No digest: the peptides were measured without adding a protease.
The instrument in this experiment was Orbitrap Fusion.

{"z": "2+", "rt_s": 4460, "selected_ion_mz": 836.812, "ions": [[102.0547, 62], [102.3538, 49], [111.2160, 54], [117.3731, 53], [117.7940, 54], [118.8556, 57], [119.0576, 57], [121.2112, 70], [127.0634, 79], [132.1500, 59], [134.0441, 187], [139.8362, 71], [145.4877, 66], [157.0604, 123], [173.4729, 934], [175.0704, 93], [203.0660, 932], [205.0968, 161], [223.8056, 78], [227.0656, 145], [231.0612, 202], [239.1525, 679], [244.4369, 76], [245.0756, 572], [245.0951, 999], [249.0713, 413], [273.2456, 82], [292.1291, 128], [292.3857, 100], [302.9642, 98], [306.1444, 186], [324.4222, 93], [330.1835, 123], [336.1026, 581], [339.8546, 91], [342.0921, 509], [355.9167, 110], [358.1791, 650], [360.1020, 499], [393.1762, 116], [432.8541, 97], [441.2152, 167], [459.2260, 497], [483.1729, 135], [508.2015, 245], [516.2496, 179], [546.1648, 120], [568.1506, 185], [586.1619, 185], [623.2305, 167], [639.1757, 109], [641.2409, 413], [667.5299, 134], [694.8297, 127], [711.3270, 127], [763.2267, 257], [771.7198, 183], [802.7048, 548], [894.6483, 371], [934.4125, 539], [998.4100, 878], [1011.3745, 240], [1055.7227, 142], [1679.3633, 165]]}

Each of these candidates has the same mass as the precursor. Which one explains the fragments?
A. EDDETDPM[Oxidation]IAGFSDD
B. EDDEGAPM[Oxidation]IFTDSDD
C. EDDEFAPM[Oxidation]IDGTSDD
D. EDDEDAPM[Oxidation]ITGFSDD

D, peptide EDDEDAPM[Oxidation]ITGFSDD.

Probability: 99%
Peaks accounted for: 998.4100 (y(9)); 358.1791 (internal PM[Oxidation]I); 336.1026 (y(3)); 245.0756 (b(2)); 934.4125 (y(9)-CH4SO); 342.0921 (b(3)-H2O); 360.1020 (b(3)); 459.2260 (internal PM[Oxidation]IT); 641.2409 (y(6)); 249.0713 (y(2)); 231.0612 (y(2)-H2O); 134.0441 (y(1)); 306.1444 (internal TGF); 586.1619 (b(5)-H2O); 516.2496 (internal PM[Oxidation]ITG); 623.2305 (y(6)-H2O); 227.0656 (b(2)-H2O); 483.1729 (y(4)); 292.1291 (internal GFS); 393.1762 (internal TGFS); 102.0547 (a(1))